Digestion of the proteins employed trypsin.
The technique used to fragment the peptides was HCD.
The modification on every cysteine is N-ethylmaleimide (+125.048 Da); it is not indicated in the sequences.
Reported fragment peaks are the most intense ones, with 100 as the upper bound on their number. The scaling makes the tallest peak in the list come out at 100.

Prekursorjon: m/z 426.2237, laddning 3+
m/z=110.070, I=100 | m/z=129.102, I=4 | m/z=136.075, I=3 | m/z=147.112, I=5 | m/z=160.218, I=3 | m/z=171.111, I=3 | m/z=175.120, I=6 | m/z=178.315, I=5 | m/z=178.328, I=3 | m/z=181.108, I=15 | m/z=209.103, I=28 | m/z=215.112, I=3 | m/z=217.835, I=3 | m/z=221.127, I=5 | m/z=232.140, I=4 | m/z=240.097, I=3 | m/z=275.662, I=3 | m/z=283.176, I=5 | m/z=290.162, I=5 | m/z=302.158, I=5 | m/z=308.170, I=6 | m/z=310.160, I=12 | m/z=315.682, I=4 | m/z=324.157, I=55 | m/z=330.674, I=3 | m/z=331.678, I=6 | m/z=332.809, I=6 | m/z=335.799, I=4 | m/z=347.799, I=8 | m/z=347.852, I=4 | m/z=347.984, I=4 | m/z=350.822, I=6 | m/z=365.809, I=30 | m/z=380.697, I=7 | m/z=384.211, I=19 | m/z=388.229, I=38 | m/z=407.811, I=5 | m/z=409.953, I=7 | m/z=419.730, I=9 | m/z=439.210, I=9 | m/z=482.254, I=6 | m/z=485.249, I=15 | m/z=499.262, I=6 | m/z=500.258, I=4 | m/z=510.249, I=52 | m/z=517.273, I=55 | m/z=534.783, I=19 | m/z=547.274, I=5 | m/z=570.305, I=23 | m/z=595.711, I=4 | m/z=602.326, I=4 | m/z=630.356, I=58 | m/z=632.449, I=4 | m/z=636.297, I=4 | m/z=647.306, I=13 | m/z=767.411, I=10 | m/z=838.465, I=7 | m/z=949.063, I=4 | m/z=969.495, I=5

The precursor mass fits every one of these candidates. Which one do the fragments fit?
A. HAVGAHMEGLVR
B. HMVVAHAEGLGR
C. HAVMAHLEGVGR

Choose C, HAVMAHLEGVGR.

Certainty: very strong, 99%
Peak annotations: 175.120 [y_1] | 232.140 [y_2] | 388.229 [y_4] | 517.273 [y_5] | 630.356 [y_6] | 315.682 [y_6 2+] | 767.411 [y_7] | 384.211 [y_7 2+] | 419.730 [y_8 2+] | 969.495 [y_9] | 485.249 [y_9 2+] | 534.783 [y_10 2+] | 570.305 [y_11 2+] | 209.103 [b_2] | 308.170 [b_3] | 439.210 [b_4] | 510.249 [b_5] | 647.306 [b_6] | 324.157 [b_6 2+] | 380.697 [b_7 2+] | 215.112 [y_2-NH3] | 499.262 [y_5-H2O] | 290.162 [b_3-H2O] | 181.108 [a_2] | 482.254 [a_5] | 171.111 [internal AV] | 110.070 [Imm-H]